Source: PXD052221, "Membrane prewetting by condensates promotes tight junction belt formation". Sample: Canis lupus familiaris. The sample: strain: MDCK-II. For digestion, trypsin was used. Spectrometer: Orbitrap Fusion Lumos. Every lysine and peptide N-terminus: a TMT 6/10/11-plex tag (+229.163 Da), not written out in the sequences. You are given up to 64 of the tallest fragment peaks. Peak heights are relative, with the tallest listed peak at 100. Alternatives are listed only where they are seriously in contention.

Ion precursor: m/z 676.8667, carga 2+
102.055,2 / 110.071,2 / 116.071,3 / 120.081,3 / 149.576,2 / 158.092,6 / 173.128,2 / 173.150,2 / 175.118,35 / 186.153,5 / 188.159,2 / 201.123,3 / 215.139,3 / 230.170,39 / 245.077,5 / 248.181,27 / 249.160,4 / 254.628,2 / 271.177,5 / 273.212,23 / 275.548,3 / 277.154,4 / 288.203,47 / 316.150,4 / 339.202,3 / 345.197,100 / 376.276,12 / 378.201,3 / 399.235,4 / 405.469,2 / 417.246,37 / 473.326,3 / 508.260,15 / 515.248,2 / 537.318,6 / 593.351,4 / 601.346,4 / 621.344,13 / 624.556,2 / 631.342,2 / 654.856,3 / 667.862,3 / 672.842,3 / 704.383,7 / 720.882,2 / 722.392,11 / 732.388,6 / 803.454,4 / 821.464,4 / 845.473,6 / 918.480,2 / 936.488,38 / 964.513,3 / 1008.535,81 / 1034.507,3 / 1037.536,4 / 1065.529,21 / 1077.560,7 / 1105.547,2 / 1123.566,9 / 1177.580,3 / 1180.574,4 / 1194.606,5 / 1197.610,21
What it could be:
* N[Deamidated]YITVDELR, 99%
Elemental formula: C57[13C]4H98N13[15N]O20; Precursor error: +0.2 ppm; Intensity explained: 75%; Cleavages seen: 8 of 8; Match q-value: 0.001; From protein: F-actin cross-linking protein (ACTN1, A0A8I3RT50); Protein positions: 883-891; Neutral mass: 1351.719 Da; Order taken from the database: none
Peak identities: 345.20 = b1 | 1008.54 = y8 | 288.20 = y2 | 230.17 = tag ion | 936.49 = b6 | 417.25 = y3 | 175.12 = y1 | 1065.53 = b7 | 508.26 = b2 | 621.34 = b3 | 722.39 = b4 | 704.38 = b4-H2O | 158.09 = y1-NH3 | 732.39 = y6 | 845.47 = y7 | 271.18 = y2-NH3 | 245.08 = DE internal | 399.24 = y3-H2O | 821.46 = b5 | 316.15 = TVD internal | 803.45 = b5-H2O | 1037.54 = a7 | 249.16 = YI-CO internal | 277.15 = YI internal | 593.35 = a3 | 215.14 = IT internal | 667.86 = precursor-H2O 2+ | 378.20 = YIT internal | 201.12 = TV internal | 515.25 = y4-NH3 | 631.34 = y5 | 918.48 = b6-H2O | 173.13 = TV-CO internal | 102.06 = E immonium